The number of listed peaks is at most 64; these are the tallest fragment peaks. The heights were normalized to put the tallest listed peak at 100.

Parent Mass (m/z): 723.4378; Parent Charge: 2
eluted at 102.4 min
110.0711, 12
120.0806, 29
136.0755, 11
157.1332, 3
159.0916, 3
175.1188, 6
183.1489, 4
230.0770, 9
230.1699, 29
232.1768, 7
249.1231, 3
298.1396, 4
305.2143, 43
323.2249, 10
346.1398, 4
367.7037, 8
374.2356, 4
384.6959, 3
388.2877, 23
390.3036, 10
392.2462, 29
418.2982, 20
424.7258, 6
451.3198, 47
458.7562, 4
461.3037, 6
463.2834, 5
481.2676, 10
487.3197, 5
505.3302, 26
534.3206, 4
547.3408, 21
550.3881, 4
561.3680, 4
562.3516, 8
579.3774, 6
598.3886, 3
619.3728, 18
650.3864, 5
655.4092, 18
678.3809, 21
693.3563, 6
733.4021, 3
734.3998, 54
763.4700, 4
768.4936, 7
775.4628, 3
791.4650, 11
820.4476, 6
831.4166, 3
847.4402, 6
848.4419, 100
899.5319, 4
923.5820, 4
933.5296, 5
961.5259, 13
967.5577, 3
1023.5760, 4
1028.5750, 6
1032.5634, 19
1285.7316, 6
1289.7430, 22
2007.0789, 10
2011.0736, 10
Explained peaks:
  451.3198 y1 +K(tmtpro)
  598.3886 y2 +F
  655.4092 y3 +G
  768.4936 y4 +I
  899.5319 y5 +M
  1028.5750 y6 +E
  418.2982 b1 +(tmtpro)-L
  547.3408 b2 +E
  678.3809 b3 +M
  791.4650 b4 +I
  390.3036 a1
  650.3864 a3
  763.4700 a4
  120.0806 imm. F
  305.2143 intact tag
Best candidate: (tmtpro)-LEMIGFK(tmtpro)
Match confidence: firm, 99%
Lower-ranked matches: nothing close
Bond coverage: 6 of 6 | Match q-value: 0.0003 | Source protein: Conserved oligomeric Golgi complex subunit 2 (Cog2, Q921L5) | Taxon: Mus musculus | Measured neutral mass: 1444.861 Da | Order not fixed by the main ion series: none

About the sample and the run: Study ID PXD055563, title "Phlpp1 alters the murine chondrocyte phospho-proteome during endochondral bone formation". This sample is of Mus musculus origin. Sample conditions: material: chondrocytes; extract: total protein (unenriched); fraction: 07. Enzymatic digestion was performed using trypsin. The spectra were recorded on Orbitrap Fusion Lumos.